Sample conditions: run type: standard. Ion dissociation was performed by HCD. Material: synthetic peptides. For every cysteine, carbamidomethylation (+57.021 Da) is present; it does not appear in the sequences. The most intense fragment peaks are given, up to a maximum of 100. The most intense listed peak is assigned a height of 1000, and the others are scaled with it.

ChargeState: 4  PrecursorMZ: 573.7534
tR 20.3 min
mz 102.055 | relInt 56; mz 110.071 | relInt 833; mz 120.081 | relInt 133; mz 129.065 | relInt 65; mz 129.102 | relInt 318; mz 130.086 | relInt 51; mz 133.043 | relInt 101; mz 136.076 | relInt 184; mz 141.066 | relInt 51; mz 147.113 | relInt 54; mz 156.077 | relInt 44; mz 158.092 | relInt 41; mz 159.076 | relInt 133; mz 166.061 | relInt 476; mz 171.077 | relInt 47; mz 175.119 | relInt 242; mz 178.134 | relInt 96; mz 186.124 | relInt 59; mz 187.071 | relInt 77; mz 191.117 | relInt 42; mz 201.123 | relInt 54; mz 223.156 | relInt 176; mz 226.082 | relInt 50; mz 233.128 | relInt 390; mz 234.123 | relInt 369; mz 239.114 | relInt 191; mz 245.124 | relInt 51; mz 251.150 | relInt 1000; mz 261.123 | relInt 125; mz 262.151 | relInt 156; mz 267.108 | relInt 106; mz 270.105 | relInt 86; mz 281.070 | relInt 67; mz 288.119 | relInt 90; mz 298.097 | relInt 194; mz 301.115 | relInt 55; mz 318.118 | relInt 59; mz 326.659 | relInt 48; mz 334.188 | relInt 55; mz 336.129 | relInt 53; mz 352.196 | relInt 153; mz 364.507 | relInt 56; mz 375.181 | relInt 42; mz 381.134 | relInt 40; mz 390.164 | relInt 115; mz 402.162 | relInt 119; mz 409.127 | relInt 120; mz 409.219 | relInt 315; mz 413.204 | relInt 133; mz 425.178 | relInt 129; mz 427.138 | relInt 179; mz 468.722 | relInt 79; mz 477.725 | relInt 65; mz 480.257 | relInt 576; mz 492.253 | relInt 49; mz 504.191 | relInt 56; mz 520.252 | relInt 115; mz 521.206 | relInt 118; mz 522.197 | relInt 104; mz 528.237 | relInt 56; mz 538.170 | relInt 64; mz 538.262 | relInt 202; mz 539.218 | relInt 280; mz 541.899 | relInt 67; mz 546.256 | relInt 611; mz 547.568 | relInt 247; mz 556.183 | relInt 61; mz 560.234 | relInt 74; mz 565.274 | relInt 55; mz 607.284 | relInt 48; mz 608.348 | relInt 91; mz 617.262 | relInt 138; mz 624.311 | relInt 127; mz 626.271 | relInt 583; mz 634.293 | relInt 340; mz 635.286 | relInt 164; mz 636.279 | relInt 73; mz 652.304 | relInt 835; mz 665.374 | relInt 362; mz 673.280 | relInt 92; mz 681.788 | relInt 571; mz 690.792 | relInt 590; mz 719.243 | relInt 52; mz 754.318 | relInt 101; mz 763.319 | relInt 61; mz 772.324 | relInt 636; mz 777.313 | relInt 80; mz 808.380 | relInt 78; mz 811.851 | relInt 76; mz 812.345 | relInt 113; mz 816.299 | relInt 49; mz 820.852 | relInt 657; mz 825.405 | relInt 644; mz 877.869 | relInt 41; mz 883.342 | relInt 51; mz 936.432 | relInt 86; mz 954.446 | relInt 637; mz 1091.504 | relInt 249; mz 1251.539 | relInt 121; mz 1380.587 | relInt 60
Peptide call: IHTGENPYECHECGKAFSR (0.99)
Modified residues: only the fixed ones; Molecular formula: C96H142N30O32S2; Share of listed intensity explained: 81%; Bond coverage: 16 of 18; Order taken from the database: I1-H2, A16-F17
Matched peaks:
102.055,immonium E
110.071,immonium H
120.081,immonium F
133.043,immonium C(cam)
136.076,immonium Y
141.066,internal TG-H2O
158.092,y1-NH3
159.076,internal TG
175.119,y1
186.124,internal GK
187.071,internal GE
223.156,a2
233.128,internal PY-CO
239.114,internal HT
245.124,y2-NH3
251.150,b2
261.123,internal PY
262.151,y2
267.108,internal HE
288.119,internal TGE
298.097,internal CH
301.115,internal GEN
326.659,b6++
334.188,b3-H2O
352.196,b3
364.507,y9+++
375.181,b7++
390.164,internal PYE
402.162,internal TGEN
409.127,internal ECH-H2O
409.219,b4
413.204,y7++
425.178,internal HTGE
427.138,internal ECH
468.722,y8-H2O++
477.725,y8++
480.257,y4
520.252,b5-H2O
538.262,b5
546.256,y9++
547.568,y13+++
556.183,internal ECHE
608.348,y5
617.262,y10-H2O++
624.311,a6
626.271,y10++
634.293,b6-H2O
652.304,b6
665.374,y6
681.788,y11-H2O++
690.792,y11++
763.319,y12-H2O++
772.324,y12++
808.380,y7-NH3
811.851,y13-H2O++
812.345,y13-NH3++
816.299,internal PYECHE
820.852,y13++
825.405,y7
877.869,y14++
936.432,y8-H2O
954.446,y8
1091.504,y9
1251.539,y10
1380.587,y11